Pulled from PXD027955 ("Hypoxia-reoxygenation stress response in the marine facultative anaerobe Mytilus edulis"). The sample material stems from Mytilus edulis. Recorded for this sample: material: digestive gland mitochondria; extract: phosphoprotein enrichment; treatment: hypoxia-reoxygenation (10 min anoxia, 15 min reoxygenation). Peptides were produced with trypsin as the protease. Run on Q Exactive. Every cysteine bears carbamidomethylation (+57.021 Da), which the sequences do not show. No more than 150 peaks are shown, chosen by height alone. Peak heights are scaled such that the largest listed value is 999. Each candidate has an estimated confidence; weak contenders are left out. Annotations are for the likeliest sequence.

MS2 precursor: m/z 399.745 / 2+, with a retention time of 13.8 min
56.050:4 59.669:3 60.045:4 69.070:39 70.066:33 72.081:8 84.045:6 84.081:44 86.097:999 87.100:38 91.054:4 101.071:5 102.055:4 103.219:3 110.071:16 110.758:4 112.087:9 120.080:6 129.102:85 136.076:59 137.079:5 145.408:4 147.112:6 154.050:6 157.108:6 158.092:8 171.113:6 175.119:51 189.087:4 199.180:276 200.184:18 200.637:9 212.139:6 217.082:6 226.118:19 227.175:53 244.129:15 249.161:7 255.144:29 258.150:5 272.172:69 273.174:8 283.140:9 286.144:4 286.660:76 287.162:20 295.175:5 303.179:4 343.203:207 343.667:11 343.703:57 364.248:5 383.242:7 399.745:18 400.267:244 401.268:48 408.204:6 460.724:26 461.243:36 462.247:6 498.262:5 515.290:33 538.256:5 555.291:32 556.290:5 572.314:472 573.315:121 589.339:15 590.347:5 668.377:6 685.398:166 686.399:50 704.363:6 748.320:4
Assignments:
* 175.119 = y1
* 272.172 = y2
* 515.290 = y4
* 258.150 = y4^2+
* 572.314 = y5
* 286.660 = y5^2+
* 685.398 = y6
* 343.203 = y6^2+
* 227.175 = b2
* 157.108 = y1-18
* 158.092 = y1-17
* 255.144 = y2-17
* 383.242 = y3-17
* 498.262 = y4-17
* 555.291 = y5-17
* 668.377 = y6-17
* 199.180 = a2
* 399.745 = parent^2+
* 171.113 = int. LG
* 244.129 = int. DK
* 70.066 = imm. P
* 84.081 = imm. K-17
* 86.097 = imm. L/I
* 112.087 = imm. R-17
* 87.100 = imm. L/I iso1
* 200.184 = a2 iso1
* 273.174 = y2 iso1
* 287.162 = y5^2+ iso1
* 343.703 = y6^2+ iso1
* 556.290 = y5-17 iso1
* 573.315 = y5 iso1
* 686.399 = y6 iso1
Best hit: ILGDKPR
Probability: 0.99
Mods: none
Calculated monoisotopic mass: 797.4759 Da
Explained intensity: 79%
Cleavages seen: 5 of 6
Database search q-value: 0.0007
Protein match: pyruvate carboxylase (MEDL_25754, A0A8S3RTJ0)
Position in protein: 1022-1028
Taxon: Mytilus edulis
Neutral mass: 797.475 Da
Order not fixed by the main ion series: D4-K5